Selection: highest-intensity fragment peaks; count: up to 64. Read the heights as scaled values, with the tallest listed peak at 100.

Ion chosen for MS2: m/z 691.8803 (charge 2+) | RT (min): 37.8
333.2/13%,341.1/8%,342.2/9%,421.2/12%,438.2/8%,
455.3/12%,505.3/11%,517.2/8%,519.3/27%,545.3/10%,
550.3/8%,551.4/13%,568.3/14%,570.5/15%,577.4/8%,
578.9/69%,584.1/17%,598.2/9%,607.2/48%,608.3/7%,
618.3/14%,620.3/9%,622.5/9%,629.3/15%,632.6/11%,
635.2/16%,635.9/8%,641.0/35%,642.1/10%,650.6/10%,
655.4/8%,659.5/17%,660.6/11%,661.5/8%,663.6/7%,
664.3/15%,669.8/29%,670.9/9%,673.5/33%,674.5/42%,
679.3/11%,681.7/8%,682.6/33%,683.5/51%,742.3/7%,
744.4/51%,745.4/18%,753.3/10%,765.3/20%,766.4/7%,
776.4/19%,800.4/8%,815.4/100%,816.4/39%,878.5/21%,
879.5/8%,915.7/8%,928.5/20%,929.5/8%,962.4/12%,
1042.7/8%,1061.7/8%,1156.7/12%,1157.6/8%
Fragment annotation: y3 = 421.2; y5 = 607.2; y6 = 744.4; y7 = 815.4; y8 = 928.5; y9 = 1042.7; y10 = 1156.7; y10++ = 578.9; b3 = 341.1; b4 = 455.3; b5 = 568.3; b7 = 776.4; b9 = 962.4; b10 = 1061.7; b4-NH3 = 438.2; b5-NH3 = 551.4; b6-NH3 = 622.5; p-H2O++ = 682.6; y5 iso1 = 608.3; y6 iso1 = 745.4; y7 iso1 = 816.4; y8 iso1 = 929.5; y10 iso1 = 1157.6
Possible identities:
- LINNIAHGEVFR (0.99)
Mods: none; Elemental formula: C62H99N19O17; Explained intensity: 47%; Cleavages seen: 8 of 11; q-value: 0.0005

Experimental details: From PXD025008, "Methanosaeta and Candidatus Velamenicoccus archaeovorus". The sample: run type: fraction series; organism: Methanosaeta and Candidatus Velamenicoccus archaeovorus (enrichment culture); material: cells; medium: methanogenic medium with limonene as carbon source; extract: 10 000 S pellet (10kS cells); fraction: gel slice 10. Proteolysis was carried out with trypsin. Fragmentation was carried out by CID, with LTQ Orbitrap Velos as the instrument. MS2 resolution: low (0.5 m/z tolerance).